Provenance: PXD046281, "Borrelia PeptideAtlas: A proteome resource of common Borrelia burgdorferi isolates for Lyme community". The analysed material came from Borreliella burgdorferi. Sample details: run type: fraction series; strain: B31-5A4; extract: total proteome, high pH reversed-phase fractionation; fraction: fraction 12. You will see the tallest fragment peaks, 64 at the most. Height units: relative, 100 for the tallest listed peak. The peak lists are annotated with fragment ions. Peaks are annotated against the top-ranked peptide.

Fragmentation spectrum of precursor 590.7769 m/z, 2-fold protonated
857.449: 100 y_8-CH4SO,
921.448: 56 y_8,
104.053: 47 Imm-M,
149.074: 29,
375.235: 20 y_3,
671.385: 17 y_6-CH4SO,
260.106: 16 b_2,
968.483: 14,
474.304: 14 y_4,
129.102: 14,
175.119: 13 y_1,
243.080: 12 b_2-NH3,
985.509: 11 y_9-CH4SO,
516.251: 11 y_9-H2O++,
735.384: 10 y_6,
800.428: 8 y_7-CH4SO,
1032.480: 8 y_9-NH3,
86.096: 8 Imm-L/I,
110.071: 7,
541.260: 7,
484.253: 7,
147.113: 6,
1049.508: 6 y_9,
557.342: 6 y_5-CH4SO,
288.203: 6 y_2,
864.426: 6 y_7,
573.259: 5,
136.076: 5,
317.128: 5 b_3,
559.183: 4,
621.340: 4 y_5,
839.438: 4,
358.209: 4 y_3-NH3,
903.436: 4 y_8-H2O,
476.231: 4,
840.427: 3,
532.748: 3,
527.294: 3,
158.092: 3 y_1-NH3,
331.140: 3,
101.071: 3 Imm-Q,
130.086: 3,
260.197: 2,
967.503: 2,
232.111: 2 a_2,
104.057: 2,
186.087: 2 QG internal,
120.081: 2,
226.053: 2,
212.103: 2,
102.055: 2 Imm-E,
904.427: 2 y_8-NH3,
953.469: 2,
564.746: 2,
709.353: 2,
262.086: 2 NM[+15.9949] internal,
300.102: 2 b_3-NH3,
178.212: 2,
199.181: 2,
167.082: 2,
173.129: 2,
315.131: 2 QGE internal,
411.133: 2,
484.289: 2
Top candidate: MQGENM[+15.9949]VSIR
Conf.: 0.99
Calculated monoisotopic mass: 1179.5376 Da; Observed mass: 1179.539 Da; Residues the ladder does not order: none